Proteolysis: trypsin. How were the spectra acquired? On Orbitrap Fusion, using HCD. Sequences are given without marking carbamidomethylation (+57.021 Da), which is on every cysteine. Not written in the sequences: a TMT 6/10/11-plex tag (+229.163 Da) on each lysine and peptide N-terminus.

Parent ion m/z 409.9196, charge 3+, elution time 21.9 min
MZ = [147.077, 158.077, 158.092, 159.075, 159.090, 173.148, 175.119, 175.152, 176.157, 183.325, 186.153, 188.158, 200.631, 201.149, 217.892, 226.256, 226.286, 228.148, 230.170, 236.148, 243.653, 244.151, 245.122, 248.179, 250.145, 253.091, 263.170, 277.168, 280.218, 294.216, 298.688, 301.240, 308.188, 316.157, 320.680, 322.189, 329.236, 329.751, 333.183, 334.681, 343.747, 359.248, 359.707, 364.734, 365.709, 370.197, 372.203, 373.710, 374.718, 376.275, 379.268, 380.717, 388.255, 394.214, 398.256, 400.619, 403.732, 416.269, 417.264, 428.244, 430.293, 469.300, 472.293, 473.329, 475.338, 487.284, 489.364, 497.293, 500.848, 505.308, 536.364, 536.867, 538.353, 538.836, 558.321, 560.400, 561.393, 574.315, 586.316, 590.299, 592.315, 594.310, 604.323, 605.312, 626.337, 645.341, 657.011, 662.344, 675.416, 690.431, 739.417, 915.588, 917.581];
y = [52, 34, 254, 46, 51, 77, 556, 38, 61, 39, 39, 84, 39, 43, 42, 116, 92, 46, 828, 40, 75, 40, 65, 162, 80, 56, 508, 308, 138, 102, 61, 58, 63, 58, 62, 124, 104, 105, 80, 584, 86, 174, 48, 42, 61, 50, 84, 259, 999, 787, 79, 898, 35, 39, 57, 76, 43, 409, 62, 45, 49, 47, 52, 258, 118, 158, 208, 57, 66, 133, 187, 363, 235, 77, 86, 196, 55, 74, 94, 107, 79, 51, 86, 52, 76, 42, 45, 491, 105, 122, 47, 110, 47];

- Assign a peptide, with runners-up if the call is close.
  VSHDAIK (prob. 98%)

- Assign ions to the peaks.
  230.17 = whole tag; 277.17 = b3^2; 301.24 = a1; 329.24 = b1; 334.68 = b4^2; 359.25 = y1-NH3; 370.20 = b5^2; 376.28 = y1; 398.26 = b2-H2O; 416.27 = b2; 489.36 = y2; 560.40 = y3; 675.42 = y4

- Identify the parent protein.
  Arylsulfatase K (ARSK, Q6UWY0), residues 234 to 240.